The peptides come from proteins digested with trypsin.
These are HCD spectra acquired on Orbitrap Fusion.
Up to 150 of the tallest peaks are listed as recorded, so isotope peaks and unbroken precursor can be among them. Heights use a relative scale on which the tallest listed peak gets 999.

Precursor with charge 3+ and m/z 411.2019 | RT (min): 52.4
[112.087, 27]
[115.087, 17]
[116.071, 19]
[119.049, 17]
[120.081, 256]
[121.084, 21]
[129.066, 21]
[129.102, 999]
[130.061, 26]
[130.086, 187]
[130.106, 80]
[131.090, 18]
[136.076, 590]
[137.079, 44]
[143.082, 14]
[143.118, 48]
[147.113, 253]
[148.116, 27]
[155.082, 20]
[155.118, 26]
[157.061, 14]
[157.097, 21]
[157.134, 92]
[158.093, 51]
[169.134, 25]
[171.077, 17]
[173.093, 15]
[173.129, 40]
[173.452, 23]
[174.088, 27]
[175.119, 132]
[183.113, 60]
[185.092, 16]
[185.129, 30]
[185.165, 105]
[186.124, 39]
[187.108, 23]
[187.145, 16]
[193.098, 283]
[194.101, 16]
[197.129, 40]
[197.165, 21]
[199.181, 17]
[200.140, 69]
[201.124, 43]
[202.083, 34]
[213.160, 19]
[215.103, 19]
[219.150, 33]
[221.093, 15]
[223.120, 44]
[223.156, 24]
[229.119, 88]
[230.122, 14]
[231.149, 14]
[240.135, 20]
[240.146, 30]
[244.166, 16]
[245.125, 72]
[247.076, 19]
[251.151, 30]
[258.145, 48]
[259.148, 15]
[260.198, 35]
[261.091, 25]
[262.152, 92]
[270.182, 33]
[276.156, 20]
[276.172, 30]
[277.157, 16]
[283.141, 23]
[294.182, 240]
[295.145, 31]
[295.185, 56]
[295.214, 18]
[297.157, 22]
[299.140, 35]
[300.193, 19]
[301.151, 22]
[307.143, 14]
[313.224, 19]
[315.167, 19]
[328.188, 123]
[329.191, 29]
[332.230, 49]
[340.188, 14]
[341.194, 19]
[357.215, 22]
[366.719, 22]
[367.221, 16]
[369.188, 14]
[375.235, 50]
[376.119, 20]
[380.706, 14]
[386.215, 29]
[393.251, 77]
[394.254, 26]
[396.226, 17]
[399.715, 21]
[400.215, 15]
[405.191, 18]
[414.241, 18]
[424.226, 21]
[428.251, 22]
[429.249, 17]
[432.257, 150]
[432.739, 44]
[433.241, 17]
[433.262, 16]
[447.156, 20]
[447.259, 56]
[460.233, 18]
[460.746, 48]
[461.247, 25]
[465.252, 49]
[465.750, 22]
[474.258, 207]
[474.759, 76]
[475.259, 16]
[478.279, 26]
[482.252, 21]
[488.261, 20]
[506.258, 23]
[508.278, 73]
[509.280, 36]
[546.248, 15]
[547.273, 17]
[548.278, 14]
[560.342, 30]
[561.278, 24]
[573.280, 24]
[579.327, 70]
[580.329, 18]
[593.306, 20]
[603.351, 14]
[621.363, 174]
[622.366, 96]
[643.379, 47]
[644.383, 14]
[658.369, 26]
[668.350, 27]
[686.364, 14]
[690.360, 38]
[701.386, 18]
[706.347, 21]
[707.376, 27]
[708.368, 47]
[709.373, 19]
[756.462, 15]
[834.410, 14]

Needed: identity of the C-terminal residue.
It is arginine (R).

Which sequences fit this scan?
GYM[Oxidation]REFGISR (99%)

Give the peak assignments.
136.076 is immonium Y; 193.098 is a2; 120.081 is immonium F; 474.258 is y8-CH4SO++; 432.257 is y4; 175.119 is y1; 262.152 is y2; 474.759 is y8-CH4SO++ iso1; 245.125 is y2-NH3; 579.327 is y5; 158.093 is y1-NH3; 375.235 is y3; 258.145 is int GIS; 708.368 is y6; 137.079 is immonium Y iso1; 432.739 is y7++; 690.360 is y6-H2O; 112.087 is immonium R-NH3; 506.258 is y8++; 121.084 is immonium F iso1; 424.226 is y7-NH3++; 240.135 is int GIS-H2O; 709.373 is y6 iso1; 580.329 is y5 iso1; 460.233 is b4-CH4SO; 433.241 is y7++ iso1; 433.262 is y4 iso1; 194.101 is a2 iso1; 475.259 is y8-CH4SO++ iso2; 221.093 is b2; 259.148 is int GIS iso1
Apparently also in the isolation window: VINSIM[Oxidation]LDGKK/3 at m/z 411.90, with 147.113 is y1; 213.160 is b2; 332.230 is y3; 447.259 is y4; 560.342 is y5; 707.376 is y6